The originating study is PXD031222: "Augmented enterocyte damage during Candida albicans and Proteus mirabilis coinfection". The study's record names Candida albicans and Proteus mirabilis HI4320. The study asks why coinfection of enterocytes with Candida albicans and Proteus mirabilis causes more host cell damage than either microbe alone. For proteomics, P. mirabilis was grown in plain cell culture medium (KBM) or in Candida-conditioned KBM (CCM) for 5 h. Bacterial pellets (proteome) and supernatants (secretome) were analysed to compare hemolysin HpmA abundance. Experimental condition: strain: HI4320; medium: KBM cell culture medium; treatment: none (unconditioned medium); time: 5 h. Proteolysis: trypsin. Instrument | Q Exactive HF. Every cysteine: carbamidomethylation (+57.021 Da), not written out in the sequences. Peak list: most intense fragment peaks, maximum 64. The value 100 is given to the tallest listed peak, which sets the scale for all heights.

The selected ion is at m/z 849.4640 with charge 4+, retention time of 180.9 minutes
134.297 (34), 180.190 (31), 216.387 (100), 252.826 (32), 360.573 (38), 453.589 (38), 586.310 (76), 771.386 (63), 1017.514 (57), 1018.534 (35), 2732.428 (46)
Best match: KVPTNTDILGSIALSSLPSIEQIFVNAPAGWR - 60%
Neutral mass: 3393.827 Da
Peak assignments:
134.297 34 ?
180.190 31 ?
216.387 100 ?
252.826 32 ?
360.573 38 ?
453.589 38 ?
586.310 76 y5+
771.386 63 y7+
1017.514 57 y9+
1018.534 35 ?
2732.428 46 ?